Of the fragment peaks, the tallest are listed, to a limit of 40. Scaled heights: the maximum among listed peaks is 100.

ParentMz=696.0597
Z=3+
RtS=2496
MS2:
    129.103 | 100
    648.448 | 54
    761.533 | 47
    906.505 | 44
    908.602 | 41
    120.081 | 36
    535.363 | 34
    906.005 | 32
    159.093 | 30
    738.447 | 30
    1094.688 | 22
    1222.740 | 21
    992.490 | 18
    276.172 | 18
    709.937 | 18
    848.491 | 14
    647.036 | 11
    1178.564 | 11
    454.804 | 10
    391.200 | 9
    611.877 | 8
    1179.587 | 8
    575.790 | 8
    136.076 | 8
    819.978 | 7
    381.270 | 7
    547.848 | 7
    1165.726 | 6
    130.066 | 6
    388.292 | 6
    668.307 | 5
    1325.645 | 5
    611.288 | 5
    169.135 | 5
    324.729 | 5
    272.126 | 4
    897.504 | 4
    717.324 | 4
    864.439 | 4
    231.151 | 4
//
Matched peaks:
* 120.081 = imm F
* 129.103 = y1-H2O
* 136.076 = imm Y
* 159.093 = imm W
* 276.172 = b2
* 324.729 = y5++
* 381.270 = y6++
* 388.292 = y3
* 391.200 = b3
* 454.804 = y7++
* 535.363 = y4
* 547.848 = y8++
* 611.288 = b5
* 611.877 = y10++
* 647.036 = y17+++
* 648.448 = y5
* 668.307 = b6
* 709.937 = y12++
* 738.447 = y13++
* 761.533 = y6
* 819.978 = y14++
* 848.491 = y15++
* 864.439 = b8
* 906.005 = y16++
* 906.505 = y16++ isotope
* 908.602 = y7
* 992.490 = b10
* 1094.688 = y8
* 1165.726 = y9
* 1178.564 = b11
* 1222.740 = y10
* 1325.645 = b12
Candidate: FKDGYGPVGAWFLLFK[+42.0470]AK [85%]; another sequence or form [15%]
Formula: C106H152N22O22
Theoretical neutral mass: 2085.1452 Da
Precursor error: +5.8 ppm
From protein: Adenylyl-sulfate reductase subunit alpha (aprA, A0A4P6HRV0)
Position in protein: 283-300
Precursor neutral mass: 2085.157 Da

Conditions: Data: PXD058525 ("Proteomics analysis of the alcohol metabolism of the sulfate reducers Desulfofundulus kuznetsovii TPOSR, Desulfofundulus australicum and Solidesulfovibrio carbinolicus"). The sample: material: cells; genotype: wild type; treatment: electron donor: ethanol; dose: 20 mM; medium: sulfate basal medium with cobalt and vitamin B12; time: mid-exponential phase. Peptides were produced with trypsin as the protease. Setup: Orbitrap Exploris 480, HCD.